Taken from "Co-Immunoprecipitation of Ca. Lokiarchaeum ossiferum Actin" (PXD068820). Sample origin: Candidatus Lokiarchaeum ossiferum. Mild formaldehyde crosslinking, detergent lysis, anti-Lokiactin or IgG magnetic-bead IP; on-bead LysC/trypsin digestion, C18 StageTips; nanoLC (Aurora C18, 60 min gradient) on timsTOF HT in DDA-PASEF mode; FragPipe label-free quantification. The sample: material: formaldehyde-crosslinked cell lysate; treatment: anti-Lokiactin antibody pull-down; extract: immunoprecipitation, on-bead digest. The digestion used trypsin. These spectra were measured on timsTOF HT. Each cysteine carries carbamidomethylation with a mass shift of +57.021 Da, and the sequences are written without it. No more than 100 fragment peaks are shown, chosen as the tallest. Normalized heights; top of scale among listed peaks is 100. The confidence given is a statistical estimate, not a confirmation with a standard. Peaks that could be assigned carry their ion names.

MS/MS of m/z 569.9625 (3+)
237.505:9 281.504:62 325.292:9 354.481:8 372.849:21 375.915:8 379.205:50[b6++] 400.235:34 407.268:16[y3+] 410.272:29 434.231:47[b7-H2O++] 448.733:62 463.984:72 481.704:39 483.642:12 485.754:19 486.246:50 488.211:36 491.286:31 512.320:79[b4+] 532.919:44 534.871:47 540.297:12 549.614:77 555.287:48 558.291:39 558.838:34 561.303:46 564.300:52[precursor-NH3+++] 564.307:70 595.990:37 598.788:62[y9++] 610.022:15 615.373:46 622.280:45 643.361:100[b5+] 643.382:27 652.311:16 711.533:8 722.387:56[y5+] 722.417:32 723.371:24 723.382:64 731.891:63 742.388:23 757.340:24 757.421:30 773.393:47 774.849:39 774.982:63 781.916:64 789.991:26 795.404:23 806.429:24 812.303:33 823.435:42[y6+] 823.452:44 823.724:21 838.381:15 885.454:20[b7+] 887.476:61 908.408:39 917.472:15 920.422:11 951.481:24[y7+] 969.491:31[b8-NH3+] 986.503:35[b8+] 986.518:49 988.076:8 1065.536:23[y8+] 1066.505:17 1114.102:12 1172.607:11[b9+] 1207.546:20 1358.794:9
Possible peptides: {"IRELMNQTWEIFK": "99%"}
Monoisotopic mass: 1706.8814 Da; Share of listed intensity explained: 24%; Taxon: Candidatus Lokiarchaeum; Precursor neutral mass: 1706.866 Da; Stretches of unproven order: I1-L4, I11-K13